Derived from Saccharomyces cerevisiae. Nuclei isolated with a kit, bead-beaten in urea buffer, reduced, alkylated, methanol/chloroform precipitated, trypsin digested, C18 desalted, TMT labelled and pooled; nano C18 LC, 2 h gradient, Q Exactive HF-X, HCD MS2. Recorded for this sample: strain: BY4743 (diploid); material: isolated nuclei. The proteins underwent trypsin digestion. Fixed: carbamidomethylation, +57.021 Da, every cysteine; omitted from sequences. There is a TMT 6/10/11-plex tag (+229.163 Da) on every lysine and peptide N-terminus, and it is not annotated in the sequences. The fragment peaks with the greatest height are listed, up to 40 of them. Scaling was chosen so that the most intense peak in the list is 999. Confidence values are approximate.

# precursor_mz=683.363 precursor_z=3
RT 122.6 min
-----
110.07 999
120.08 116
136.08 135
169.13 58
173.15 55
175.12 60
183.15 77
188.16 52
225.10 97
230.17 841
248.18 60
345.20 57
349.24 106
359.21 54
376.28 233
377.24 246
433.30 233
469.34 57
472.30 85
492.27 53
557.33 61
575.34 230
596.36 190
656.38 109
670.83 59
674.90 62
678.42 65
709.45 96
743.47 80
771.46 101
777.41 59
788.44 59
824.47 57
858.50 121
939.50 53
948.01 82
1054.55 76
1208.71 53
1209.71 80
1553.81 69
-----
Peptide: FPTPVSHNDDLYGK, confident, 99%
Modifications: only the fixed ones
Chemical formula: C88[13C]8H144N20[15N]2O27
Calculated monoisotopic mass: 2047.0780 Da
Bond coverage: 10 of 13
Protein: Large ribosomal subunit protein uL1A (RPL1A, P0CX43)
Residues: 134-147
Species: Saccharomyces cerevisiae
Precursor neutral mass: 2047.067 Da
Order not shown by the fragments: P2-T3, P4-V5, H7-N8
What each peak is:
-----
110.07 999 imm(H)
120.08 116 imm(F)
136.08 135 imm(Y)
169.13 58 n/a
173.15 55 n/a
175.12 60 n/a
183.15 77 n/a
188.16 52 n/a
225.10 97 int(SH)
230.17 841 whole tag
248.18 60 n/a
345.20 57 n/a
349.24 106 a1
359.21 54 n/a
376.28 233 y1
377.24 246 b1
433.30 233 y2
469.34 57 n/a
472.30 85 n/a
492.27 53 n/a
557.33 61 b3-H2O
575.34 230 b3
596.36 190 y3
656.38 109 n/a
670.83 59 n/a
674.90 62 n/a
678.42 65 n/a
709.45 96 y4
743.47 80 a5
771.46 101 b5
777.41 59 n/a
788.44 59 n/a
824.47 57 y5
858.50 121 b6
939.50 53 y6
948.01 82 n/a
1054.55 76 n/a
1208.71 53 n/a
1209.71 80 n/a
1553.81 69 n/a
-----